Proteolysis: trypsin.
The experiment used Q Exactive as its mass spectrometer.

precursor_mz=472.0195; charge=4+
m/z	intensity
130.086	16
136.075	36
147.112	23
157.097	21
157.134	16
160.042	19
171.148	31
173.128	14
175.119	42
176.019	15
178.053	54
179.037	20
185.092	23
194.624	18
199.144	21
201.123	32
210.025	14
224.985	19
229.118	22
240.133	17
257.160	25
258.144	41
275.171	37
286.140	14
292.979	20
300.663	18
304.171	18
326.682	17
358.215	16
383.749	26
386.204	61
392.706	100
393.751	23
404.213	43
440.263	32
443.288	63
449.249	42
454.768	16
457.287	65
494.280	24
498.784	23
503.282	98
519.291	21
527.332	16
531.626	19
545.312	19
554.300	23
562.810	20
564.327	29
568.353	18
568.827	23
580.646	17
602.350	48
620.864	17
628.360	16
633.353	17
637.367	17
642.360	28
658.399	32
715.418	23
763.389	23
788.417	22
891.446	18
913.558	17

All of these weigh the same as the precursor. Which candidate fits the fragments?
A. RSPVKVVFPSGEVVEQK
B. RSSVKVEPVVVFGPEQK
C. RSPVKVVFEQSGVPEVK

A.

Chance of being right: 99%
Assignments:
| m/z | ion |
|---|---|
| 130.086 | y1-NH3 |
| 147.112 | y1 |
| 257.160 | y2-H2O |
| 258.144 | y2-NH3 |
| 275.171 | y2 |
| 286.140 | internal-GEV |
| 383.749 | b7++ |
| 386.204 | y3-H2O |
| 404.213 | y3 |
| 440.263 | b4 |
| 457.287 | b8++ |
| 503.282 | y4 |
| 568.353 | b5 |
| 568.827 | b11-H2O++ |
| 602.350 | y5 |
| 633.353 | b12-H2O++ |
| 642.360 | b12++ |
| 788.417 | y7 |
| 913.558 | b8 |